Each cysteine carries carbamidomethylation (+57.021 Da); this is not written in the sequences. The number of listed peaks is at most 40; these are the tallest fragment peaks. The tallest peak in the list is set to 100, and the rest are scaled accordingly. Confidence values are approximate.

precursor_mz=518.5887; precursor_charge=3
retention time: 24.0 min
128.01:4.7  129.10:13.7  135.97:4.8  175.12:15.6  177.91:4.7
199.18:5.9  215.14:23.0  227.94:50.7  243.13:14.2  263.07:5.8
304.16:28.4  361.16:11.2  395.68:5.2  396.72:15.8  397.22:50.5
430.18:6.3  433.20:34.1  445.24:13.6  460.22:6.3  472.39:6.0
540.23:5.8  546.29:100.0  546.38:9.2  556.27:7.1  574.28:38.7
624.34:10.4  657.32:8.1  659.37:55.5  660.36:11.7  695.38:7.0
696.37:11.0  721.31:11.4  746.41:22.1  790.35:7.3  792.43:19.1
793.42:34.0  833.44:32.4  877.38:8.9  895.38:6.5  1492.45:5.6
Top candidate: KSGTAEM(+15.99)SSILEER [high, 99%]
Modified residues: oxidation on M7 | Elemental formula: C62H108N18O26S | Theoretical neutral mass: 1552.7403 Da | Mass error: +2.6 ppm | Matched intensity: 61% | Bond coverage: 9 of 13 | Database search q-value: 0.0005 | Species: Heterocephalus glaber
Marked peaks: y1 at 175.12, int LE-CO at 215.14, int LE at 243.13, y2 at 304.16, b7²⁺ at 361.16, b8-H2O²⁺ at 395.68, y3 at 433.20, b5 at 445.24, y4 at 546.29, b6-H2O at 556.27, b6 at 574.28, b7-CH4SO at 657.32, y5 at 659.37, b7 at 721.31, y6 at 746.41, b8-H2O at 790.35, y7 at 833.44, b9-H2O at 877.38, b9 at 895.38

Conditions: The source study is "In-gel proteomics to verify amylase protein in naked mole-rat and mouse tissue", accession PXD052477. The study covers Mus musculus and Heterocephalus glaber. Peptides were generated by digestion with trypsin. Recorded with HCD fragmentation (instrument: Orbitrap Exploris 480).